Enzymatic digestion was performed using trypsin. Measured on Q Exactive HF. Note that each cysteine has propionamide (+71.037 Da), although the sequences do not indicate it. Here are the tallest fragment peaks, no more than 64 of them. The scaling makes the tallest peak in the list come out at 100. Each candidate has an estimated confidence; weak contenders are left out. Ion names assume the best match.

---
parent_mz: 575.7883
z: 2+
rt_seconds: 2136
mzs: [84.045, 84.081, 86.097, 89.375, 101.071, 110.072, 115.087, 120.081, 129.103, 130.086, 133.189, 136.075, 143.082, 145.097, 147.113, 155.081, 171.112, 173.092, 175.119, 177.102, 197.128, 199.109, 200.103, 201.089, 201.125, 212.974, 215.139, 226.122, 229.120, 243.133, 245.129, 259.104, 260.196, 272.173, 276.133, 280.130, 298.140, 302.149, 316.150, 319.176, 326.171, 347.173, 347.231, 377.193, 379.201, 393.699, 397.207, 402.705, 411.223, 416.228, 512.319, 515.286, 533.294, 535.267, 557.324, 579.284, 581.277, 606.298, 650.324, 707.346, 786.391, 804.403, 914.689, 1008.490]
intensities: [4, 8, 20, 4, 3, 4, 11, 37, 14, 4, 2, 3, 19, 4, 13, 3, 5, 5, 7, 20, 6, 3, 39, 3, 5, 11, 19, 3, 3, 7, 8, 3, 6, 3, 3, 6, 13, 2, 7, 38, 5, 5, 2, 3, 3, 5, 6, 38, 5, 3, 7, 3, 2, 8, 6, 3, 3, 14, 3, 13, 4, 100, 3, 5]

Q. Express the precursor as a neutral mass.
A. Taking the proton mass 1.00728 off the m/z and then multiplying by 2 gives 1149.562 Da.

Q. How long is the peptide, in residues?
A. It contains 11 residues.

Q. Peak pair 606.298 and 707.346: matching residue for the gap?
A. The difference is 101.048, which corresponds to threonine (T), residue mass 101.048.

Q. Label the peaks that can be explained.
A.
mz,ion
175.12,y1+
535.27,y4+
606.30,y5+
707.35,y6+
804.40,y7+
402.71,y7++
1008.49,y9+
143.08,b2+
200.10,b3+
347.17,b4+
786.39,y7-H2O+
393.70,y7-H2O++
115.09,a2+
319.18,a4+
145.10,int TA-CO
155.08,int TA-H2O
171.11,int PT-CO
173.09,int TA
199.11,int PT
245.13,int FP
276.13,int AGF
302.15,int GFP
120.08,Imm-F

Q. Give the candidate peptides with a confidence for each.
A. AAGFPTASVCR - high

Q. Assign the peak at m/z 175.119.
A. Assignment for m/z 175.119: y1+, i.e. the last residue (R), charge 1+.

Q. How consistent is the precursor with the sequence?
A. The calculated value is m/z 575.7873, and the resulting error is +1.7 ppm.

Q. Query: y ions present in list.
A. y1, y4, y5, y6, y7 and y9.